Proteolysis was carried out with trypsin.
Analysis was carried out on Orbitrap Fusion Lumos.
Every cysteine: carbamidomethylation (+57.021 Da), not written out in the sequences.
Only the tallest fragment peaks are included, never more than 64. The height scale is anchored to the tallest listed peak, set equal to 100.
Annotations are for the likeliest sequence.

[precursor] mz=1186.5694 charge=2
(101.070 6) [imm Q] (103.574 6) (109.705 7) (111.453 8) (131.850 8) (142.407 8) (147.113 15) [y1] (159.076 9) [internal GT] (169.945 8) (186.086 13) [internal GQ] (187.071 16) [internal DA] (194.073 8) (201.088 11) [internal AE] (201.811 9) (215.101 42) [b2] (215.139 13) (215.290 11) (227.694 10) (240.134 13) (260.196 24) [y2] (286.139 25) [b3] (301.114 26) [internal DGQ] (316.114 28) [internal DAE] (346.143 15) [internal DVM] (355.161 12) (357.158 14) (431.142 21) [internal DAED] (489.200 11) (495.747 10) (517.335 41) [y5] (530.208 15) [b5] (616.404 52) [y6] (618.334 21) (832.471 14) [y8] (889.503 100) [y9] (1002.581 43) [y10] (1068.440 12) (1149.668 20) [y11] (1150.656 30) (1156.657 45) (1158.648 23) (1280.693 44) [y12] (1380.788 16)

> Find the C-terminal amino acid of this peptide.
The residue is lysine (K).

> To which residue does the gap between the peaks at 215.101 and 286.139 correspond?
The residue mass of alanine (A) is 71.037, which matches the gap of 71.038.

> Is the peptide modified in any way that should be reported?
None to report.

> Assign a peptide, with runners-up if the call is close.
* VDAEDGQYDVMFIGTDVGTVLK: 99%

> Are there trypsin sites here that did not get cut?
Zero.

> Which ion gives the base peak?
m/z 889.503 is labelled y9, which refers to the last 9 residues (GTDVGTVLK), charge 1+.

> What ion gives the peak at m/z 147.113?
The ion y1 accounts for m/z 147.113: the last residue (K), charge 1+.